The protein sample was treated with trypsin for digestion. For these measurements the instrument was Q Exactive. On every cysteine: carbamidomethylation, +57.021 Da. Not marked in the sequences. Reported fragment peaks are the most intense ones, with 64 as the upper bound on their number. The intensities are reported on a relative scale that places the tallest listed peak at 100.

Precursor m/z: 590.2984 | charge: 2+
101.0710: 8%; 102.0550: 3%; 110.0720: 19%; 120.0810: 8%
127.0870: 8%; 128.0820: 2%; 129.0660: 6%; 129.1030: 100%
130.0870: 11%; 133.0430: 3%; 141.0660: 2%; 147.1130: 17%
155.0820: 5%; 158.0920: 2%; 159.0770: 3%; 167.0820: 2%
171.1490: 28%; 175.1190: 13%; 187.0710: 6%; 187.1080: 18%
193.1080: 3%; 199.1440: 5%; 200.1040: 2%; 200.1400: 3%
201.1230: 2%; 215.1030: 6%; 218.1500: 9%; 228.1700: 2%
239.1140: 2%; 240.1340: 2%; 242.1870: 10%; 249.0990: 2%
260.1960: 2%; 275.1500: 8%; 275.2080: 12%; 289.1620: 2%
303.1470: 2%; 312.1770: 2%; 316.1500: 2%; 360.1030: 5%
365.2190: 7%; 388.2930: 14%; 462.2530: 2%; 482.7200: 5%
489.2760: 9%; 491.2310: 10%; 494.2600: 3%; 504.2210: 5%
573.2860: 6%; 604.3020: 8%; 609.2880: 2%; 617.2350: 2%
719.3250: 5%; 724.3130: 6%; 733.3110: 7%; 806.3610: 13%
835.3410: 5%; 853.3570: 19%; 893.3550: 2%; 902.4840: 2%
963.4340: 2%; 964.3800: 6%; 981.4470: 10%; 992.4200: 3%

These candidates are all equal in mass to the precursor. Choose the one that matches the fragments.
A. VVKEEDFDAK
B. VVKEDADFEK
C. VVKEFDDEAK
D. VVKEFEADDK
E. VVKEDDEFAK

VVKEDDEFAK, listed as E.

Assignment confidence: 99%
Explained peaks: immonium E 102.0550 | immonium F 120.0810 | y1-18 129.1030 | y1-17 130.0870 | y1 147.1130 | a2 171.1490 | b2 199.1440 | y2-18 200.1400 | y2-17 201.1230 | y2 218.1500 | internal-EDD 360.1030 | y3 365.2190 | y8-17^2 482.7200 | y8^2 491.2310 | y4 494.2600 | y5 609.2880 | y6 724.3130 | y7-18 835.3410 | y7 853.3570 | y8-18 963.4340 | y8 981.4470